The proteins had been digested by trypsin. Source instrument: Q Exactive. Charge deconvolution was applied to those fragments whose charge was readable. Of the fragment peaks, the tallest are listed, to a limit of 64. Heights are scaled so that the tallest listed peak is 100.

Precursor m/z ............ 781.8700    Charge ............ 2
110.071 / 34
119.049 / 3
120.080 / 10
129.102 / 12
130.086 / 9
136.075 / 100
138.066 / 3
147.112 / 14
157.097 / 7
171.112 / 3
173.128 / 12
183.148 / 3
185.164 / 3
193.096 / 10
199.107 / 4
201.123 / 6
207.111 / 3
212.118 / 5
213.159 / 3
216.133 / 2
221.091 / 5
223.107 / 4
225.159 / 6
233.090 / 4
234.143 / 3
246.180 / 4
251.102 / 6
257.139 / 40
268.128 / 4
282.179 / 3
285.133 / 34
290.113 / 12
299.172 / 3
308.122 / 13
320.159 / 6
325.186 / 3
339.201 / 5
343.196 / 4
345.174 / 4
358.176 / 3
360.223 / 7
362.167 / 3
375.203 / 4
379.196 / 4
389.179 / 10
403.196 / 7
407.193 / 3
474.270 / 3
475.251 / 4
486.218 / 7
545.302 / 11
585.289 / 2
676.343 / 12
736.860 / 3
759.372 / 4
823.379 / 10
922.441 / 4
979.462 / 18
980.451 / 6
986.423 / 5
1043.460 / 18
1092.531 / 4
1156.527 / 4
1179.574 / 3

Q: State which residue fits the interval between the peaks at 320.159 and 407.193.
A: Difference 87.034, in line with serine (S) (residue mass 87.032).

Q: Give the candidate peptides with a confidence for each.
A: VGYSLGYM[Oxidation]MGQNVK
Match confidence: secure
Other possibilities: nothing close

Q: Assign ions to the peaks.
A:
  129.10 a2+
  130.09 y1-NH3+
  136.08 imm Y
  147.11 y1+
  157.10 b2+
  171.11 internal-LG
  173.13 internal-SL-CO
  193.10 internal-GY-CO
  201.12 internal-SL
  221.09 internal-GY
  223.11 internal-YS-CO
  233.09 internal-YS-H2O
  246.18 y2+
  251.10 internal-YS
  290.11 internal-GYS-H2O
  308.12 internal-GYS
  320.16 b3+
  343.20 y3-NH3+
  360.22 y3+
  379.20 a4+
  389.18 b4-H2O+
  407.19 b4+
  545.30 y5+
  676.34 y6+
  823.38 y7+
  922.44 y8-CH4SO+
  979.46 y9-CH4SO+
  1043.46 y9+
  1179.57 y11-CH4SO+

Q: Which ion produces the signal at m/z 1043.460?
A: The identity of the m/z 1043.460 peak is y9+: the last 9 residues (GYMMGQNVK), charge 1+.

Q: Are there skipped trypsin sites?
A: The peptide contains none.

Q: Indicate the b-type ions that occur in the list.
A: b2, b3 and b4.